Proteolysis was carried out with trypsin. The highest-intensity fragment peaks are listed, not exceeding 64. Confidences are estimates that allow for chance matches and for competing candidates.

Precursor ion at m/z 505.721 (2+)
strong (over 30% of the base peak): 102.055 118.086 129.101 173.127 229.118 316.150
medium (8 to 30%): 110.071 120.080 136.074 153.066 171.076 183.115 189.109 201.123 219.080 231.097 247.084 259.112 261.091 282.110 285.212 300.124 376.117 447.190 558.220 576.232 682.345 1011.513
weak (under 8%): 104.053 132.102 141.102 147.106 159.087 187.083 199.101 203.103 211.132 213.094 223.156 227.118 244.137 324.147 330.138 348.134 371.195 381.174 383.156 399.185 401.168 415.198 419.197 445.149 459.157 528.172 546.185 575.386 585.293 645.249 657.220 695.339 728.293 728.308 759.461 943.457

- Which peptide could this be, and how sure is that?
  TVDMESTEV
Certainty: very high, 98%

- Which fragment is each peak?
  102.055	E immonium
104.053	M immonium
118.086	y1
173.127	a2
183.115	b2-H2O
201.123	b2
203.103	int. TE-CO
229.118	y2-H2O
231.097	int. TE
261.091	int. ME
316.150	b3
376.117	int. DME
419.197	a4
447.190	b4
558.220	b5-H2O
576.232	b5
645.249	b6-H2O

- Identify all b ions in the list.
  b2, b3, b4 and b5.

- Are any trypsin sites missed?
  There are none.

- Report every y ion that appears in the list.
  y1.